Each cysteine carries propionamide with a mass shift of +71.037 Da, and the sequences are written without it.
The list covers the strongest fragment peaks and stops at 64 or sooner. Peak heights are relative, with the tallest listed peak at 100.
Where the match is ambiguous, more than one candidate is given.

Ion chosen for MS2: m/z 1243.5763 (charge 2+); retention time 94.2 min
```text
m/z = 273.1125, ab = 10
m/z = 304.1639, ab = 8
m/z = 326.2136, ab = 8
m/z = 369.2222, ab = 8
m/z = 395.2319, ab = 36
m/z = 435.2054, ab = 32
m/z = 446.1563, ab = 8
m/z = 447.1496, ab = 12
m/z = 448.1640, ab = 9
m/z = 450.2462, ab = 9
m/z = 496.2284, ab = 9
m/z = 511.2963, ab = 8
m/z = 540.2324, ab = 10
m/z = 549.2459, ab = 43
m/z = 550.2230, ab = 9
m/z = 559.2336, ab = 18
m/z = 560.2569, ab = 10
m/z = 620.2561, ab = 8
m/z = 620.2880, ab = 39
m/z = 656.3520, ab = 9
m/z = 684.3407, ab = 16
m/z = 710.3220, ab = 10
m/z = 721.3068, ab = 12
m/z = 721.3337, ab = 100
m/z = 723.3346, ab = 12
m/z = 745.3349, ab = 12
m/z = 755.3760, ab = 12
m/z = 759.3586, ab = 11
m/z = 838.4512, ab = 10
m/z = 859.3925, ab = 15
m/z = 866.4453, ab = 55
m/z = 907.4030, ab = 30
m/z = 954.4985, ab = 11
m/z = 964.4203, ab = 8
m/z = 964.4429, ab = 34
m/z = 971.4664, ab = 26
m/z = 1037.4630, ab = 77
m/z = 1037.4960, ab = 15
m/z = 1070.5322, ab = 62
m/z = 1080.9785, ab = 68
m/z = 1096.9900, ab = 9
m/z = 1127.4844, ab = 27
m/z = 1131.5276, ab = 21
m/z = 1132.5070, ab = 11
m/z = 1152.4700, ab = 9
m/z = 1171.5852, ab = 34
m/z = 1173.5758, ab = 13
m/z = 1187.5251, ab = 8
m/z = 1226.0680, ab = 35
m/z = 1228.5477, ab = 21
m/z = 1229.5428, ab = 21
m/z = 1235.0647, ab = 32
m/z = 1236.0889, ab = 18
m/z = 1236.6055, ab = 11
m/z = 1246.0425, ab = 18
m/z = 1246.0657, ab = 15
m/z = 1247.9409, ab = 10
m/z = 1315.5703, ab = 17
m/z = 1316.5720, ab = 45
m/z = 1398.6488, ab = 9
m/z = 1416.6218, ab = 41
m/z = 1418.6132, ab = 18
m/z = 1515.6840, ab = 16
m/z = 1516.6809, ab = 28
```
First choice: (+26)-LVSSPCCIVTSTYGWTANMER
Confidence: fairly high, 90%
Also possible: none in contention
Modified residues: an acetaldehyde adduct on the N-terminus
Calculated mass: 2485.1440 Da
Error: -2.4 ppm
Share of listed intensity explained: 59%
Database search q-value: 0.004
Protein: Heat shock protein HSP 90-beta (HSP90AB1, P08238)
Organism: Homo sapiens
Ion assignments: 304.1639 y2 +ER | 435.2054 y3 +M | 549.2459 y4 +N | 620.2880 y5 +A | 721.3337 y6 +T | 907.4030 y7 +W | 964.4203 y8 +G | 1127.4844 y9 +Y | 1228.5477 y10 +T | 1315.5703 y11 +S | 1416.6218 y12 +T | 1515.6840 y13 +V | 1037.4630 y17(2+) | 1080.9785 y18(2+) +S | 326.2136 b3 +(+26)-LVS | 684.3407 b6 +SPC | 971.4664 b8 +CI | 1070.5322 b9 +V | 1171.5852 b10 +T | 395.2319 b4-H2O | 1235.0647 precursor-NH3(2+) | 446.1563 int PCC | 559.2336 int PCCI | 1229.5428 y10+i | 1516.6809 y13+i

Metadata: Organism(s): Homo sapiens. Recorded for this sample: material: cerebral cortex; clinical group: Alzheimer disease; extract: sarkosyl-insoluble fraction. Digest: trypsin. The spectra were recorded on timsTOF Pro.